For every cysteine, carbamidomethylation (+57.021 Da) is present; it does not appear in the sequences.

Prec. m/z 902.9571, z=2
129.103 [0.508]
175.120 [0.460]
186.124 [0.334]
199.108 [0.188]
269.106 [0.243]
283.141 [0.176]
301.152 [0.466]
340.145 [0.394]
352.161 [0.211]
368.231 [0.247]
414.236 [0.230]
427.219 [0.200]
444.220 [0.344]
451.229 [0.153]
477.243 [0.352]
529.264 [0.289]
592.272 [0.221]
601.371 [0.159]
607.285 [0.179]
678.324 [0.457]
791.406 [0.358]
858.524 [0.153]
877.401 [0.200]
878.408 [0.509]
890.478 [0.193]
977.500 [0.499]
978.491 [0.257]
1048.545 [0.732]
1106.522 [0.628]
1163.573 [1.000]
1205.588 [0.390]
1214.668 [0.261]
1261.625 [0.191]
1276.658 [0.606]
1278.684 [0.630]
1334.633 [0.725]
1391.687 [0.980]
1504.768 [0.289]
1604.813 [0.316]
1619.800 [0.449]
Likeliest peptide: GKDIDLDASVIAYGPDR
Probability: 99%
Other candidates: none
Modified residues: none
Cleavages seen: 13 of 16
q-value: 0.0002
Taxon: Streptomyces rimosus
Measured neutral mass: 1803.900 Da
Order not shown by the fragments: G1-K2, G14-D16
Identified fragments:
175.12	y1
186.12	b2
283.14	b3-H2O
301.15	b3
414.24	b4
444.22	y4
529.26	b5
607.29	y5
678.32	y6
791.41	y7
890.48	y8
977.50	y9
1048.55	y10
1163.57	y11
1276.66	y12
1391.69	y13
1504.77	y14
1619.80	y15

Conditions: The sample material stems from Streptomyces rimosus subsp. rimosus. The proteins had been digested by trypsin. Instrument for these spectra: Q Exactive HF. Multiply charged fragments may be listed at their singly charged m/z, since the data were charge-deconvoluted.